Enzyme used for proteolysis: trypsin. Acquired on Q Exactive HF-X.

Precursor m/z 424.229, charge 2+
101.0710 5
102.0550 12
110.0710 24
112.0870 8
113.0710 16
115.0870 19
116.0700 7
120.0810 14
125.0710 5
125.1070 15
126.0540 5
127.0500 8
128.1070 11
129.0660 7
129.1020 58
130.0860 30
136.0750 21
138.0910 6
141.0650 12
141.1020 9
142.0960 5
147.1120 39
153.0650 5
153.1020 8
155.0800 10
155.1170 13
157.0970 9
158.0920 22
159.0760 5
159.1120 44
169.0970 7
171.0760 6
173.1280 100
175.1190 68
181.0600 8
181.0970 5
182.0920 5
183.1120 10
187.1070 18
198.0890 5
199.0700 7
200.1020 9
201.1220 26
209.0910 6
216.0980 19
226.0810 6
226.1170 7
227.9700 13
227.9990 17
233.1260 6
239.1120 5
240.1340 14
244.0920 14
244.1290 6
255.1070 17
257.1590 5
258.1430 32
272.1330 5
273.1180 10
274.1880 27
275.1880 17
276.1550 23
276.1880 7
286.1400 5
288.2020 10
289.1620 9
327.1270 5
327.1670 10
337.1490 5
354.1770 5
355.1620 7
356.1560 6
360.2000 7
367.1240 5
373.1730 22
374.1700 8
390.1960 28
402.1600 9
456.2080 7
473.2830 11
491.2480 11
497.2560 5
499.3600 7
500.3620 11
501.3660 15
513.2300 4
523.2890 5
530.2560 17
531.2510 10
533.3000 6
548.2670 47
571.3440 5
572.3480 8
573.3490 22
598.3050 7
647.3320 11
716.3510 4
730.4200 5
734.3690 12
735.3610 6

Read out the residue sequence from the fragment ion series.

The precursor sits at m/z 424.229 with charge 2+, so the neutral mass is 846.443 Da.

y ions in order from the C-terminus, measured from water plus a proton (19.018):
y1 147.1120: +128.0942 = K
y2 276.1550: +129.0430 = E
y3 390.1960: +114.0410 = N
y4 491.2480: +101.0520 = T
y5 548.2670: +57.0190 = G
y6 647.3320: +99.0650 = V
y7 734.3690: +87.0370 = S
What is left from the last y ion to MH+: 113.08 = L/I

Assigned peptide LSVGTNEK, theoretical mass 846.445 Da. Telling L from I takes more than these masses.

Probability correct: 99%
Peak identities: 102.0550 Imm-E | 129.1020 y1-H2O+ | 130.0860 y1-NH3+ | 147.1120 y1+ | 173.1280 a2+ | 183.1120 b2-H2O+ | 201.1220 b2+ | 226.1170 int(SVG-H2O) | 244.1290 int(SVG) | 255.1070 int(GTN-H2O) | 258.1430 y2-H2O+ | 273.1180 int(GTN) | 276.1550 y2+ | 373.1730 y3-NH3+ | 390.1960 y3+ | 402.1600 int(GTNE) | 491.2480 y4+ | 530.2560 y5-H2O+ | 548.2670 y5+ | 647.3320 y6+ | 716.3510 y7-H2O+ | 734.3690 y7+